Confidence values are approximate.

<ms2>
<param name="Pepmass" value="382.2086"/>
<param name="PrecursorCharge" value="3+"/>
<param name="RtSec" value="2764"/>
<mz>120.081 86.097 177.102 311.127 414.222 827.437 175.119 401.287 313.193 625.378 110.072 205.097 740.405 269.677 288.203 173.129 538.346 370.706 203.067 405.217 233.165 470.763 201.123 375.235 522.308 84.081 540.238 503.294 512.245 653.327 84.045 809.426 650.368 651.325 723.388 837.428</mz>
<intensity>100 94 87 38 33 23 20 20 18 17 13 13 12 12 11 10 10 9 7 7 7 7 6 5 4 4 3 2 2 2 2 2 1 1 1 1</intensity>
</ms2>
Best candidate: GFISDSHLLR
Probability: 0.99
Chemical formula: C51H81N15O15 | Intensity explained: 88% | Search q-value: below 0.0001 | Source protein: Zinc finger protein 568 (Znf568, E9PYI1) | Order not shown by the fragments: G1-F2
Annotation: 86.097 (imm L/I); 110.072 (imm H); 120.081 (imm F); 173.129 (int. IS-CO); 175.119 (y1); 177.102 (a2); 201.123 (int. IS); 203.067 (int. SD); 205.097 (b2); 269.677 (y4++); 288.203 (y2); 313.193 (y5++); 370.706 (y6++); 401.287 (y3); 405.217 (b4); 414.222 (y7++); 470.763 (y8++); 538.346 (y4); 625.378 (y5); 740.405 (y6); 809.426 (y7-H2O); 827.437 (y7)

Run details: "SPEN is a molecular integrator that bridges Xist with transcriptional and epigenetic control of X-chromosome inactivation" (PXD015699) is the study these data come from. Taxon: Mus musculus. Sample conditions: material: nuclear extract; extract: GFP-trap immunoprecipitate. The digestion used trypsin. Spectra were acquired by HCD fragmentation; the instrument was Q Exactive HF-X.